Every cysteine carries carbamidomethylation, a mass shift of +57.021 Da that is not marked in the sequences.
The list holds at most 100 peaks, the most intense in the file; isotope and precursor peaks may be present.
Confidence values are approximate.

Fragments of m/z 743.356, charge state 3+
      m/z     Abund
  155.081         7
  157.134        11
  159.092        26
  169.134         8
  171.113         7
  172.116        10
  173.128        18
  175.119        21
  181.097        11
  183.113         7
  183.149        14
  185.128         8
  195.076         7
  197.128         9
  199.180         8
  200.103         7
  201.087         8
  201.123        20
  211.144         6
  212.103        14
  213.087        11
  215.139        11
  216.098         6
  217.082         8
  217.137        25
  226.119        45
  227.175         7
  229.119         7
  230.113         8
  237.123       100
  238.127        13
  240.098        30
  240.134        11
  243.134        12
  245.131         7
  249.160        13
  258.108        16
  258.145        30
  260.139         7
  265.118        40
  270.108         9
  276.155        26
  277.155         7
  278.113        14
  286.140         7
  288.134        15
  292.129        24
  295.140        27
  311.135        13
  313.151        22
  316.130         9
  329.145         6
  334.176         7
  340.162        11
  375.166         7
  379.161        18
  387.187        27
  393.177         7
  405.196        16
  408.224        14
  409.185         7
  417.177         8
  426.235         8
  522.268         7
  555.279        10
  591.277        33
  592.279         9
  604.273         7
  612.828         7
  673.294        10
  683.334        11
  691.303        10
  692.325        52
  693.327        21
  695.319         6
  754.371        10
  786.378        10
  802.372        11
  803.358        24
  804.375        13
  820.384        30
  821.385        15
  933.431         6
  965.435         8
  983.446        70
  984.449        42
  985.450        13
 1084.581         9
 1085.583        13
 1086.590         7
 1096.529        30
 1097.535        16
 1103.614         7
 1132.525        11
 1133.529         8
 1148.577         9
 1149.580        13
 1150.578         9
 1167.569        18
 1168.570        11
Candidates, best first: {"TYNPQSIEQALYQTWEEK": "99%"}
Calculated monoisotopic mass: 2227.0433 Da
Bonds covered: 13 of 17
Source protein: Valine--tRNA ligase (valS, B6EMT0)
Protein positions: 4-21
Organism: Aliivibrio salmonicida
Residues the ladder does not order: T1-Y2, P4-Q5, I7-E8, E17-K18
Matched peaks: 276.155 (y2), 405.196 (y3), 591.277 (y4), 692.325 (y5), 820.384 (y6), 983.446 (y7), 1096.529 (y8), 1167.569 (y9), 265.118 (b2), 379.161 (b3), 604.273 (b5), 691.303 (b6), 933.431 (b8), 1132.525 (b10), 258.145 (y2-H2O), 387.187 (y3-H2O), 802.372 (y6-H2O), 803.358 (y6-NH3), 965.435 (y7-H2O), 673.294 (b6-H2O), 786.378 (b7-H2O), 237.123 (a2), 157.134 (AL-CO internal), 173.128 (SI-CO internal), 183.113 (SI-H2O internal), 185.128 (AL internal), 200.103 (QA internal), 201.123 (SI internal), 212.103 (NP internal), 215.139 (IE-CO internal), 216.098 (QS internal), 226.119 (PQ internal), 230.113 (QT internal), 240.098 (EQ-H2O internal), 243.134 (IE internal), 249.160 (LY-CO internal), 258.108 (EQ internal), 260.139 (TW-CO internal), 277.155 (LY internal), 278.113 (YN internal), 288.134 (TW internal), 292.129 (YQ internal), 295.140 (PQS-H2O internal), 311.135 (EQA-H2O internal), 313.151 (PQS internal), 316.130 (WE internal), 329.145 (EQA internal), 340.162 (NPQ internal), 375.166 (YNP internal), 393.177 (YQT internal), 417.177 (TWE internal), 426.235 (PQSI internal), 555.279 (PQSIE internal), 683.334 (PQSIEQ internal), 159.092 (immonium W), 238.127 (a2 isotope), 592.279 (y4 isotope), 693.327 (y5 isotope), 821.385 (y6 isotope), 984.449 (y7 isotope), 985.450 (y7 2nd isotope), 1097.535 (y8 isotope), 1133.529 (b10 isotope), 1168.570 (y9 isotope)

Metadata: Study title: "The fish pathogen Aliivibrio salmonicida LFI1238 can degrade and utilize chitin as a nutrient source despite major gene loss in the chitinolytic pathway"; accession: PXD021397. The sample was prepared from Aliivibrio salmonicida LFI1238. Conditions of this sample: strain: LFI1238; medium: minimal medium with 1% beta-chitin as sole carbon source; time: mid-exponential phase. The peptides come from proteins digested with trypsin. The mass spectrometer used was Q Exactive, with HCD as the fragmentation method.